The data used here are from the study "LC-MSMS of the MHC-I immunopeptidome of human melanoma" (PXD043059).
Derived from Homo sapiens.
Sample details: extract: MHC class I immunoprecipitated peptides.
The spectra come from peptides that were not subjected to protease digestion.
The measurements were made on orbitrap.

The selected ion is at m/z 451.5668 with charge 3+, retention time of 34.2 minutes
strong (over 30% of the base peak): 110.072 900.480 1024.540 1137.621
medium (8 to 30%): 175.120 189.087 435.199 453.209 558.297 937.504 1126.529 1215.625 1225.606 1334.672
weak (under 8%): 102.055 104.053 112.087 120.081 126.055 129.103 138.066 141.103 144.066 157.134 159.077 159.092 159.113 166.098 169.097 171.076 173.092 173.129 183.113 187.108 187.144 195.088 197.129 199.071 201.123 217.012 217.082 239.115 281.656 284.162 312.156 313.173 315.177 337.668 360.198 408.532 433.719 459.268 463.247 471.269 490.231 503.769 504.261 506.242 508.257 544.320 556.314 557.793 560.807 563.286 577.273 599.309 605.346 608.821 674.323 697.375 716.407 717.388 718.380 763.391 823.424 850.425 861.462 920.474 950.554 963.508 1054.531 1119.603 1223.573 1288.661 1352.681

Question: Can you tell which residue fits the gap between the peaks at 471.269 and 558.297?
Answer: Subtraction gives 87.028, which matches the residue mass of serine (S) (87.032).

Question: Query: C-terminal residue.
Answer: The residue is arginine (R).

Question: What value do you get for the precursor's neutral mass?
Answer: The expression (m/z − 1.00728) × 3 evaluates to 1351.679 Da.

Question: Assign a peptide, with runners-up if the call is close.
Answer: HTVDWRSPAGAR
Conf.: 99%

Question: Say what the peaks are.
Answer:
* 110.07 = H immonium
* 112.09 = R-NH3 immonium
* 159.09 = W immonium
* 175.12 = y1
* 239.12 = b2
* 435.20 = b4-H2O
* 453.21 = b4
* 471.27 = y5
* 508.26 = y9²⁺
* 557.79 = y10²⁺
* 558.30 = y6
* 599.31 = y11-H2O²⁺
* 697.38 = y7-NH3
* 900.48 = y8
* 1215.63 = y11
* 1352.68 = precursor

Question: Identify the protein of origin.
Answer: Transmembrane protein 177 (TMEM177, Q53S58), residues 127 to 138.

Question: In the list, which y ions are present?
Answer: y1, y5, y6, y8, y9, y10 and y11.

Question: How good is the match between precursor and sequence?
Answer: Referenced to the computed m/z of 451.5655, the error is +3.0 ppm.